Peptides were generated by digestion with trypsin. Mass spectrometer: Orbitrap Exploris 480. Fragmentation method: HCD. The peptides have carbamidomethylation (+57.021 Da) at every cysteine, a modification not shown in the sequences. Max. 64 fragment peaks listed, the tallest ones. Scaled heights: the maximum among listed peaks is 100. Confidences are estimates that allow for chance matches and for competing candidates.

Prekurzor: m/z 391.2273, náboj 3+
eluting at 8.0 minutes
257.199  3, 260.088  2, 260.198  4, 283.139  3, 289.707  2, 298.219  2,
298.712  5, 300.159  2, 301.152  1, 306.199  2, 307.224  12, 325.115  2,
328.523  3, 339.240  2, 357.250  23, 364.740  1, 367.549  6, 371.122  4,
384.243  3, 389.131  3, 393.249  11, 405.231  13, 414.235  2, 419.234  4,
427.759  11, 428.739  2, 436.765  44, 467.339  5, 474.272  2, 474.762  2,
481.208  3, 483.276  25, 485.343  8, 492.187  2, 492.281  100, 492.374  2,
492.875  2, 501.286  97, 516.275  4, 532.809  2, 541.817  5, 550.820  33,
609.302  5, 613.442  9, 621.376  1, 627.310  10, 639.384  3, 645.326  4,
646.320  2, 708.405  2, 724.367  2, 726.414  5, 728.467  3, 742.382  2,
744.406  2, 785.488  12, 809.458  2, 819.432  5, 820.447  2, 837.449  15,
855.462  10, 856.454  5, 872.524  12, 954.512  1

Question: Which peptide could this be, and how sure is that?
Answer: AVESGDKKPIK (0.99)

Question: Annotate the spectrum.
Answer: 260.198 y2, 357.250 y3, 485.343 y4, 613.442 y5, 307.224 y5(2+), 728.467 y6, 364.740 y6(2+), 785.488 y7, 393.249 y7(2+), 872.524 y8, 436.765 y8(2+), 501.286 y9(2+), 550.820 y10(2+), 367.549 y10(3+), 300.159 b3, 339.240 y3-18, 467.339 y4-18, 298.712 y5-17(2+), 384.243 y7-18(2+), 427.759 y8-18(2+), 492.281 y9-18(2+), 541.817 y10-18(2+), 257.199 internal-KK, 260.088 internal-SGD, 301.152 internal-GDK, 389.131 internal-ESGD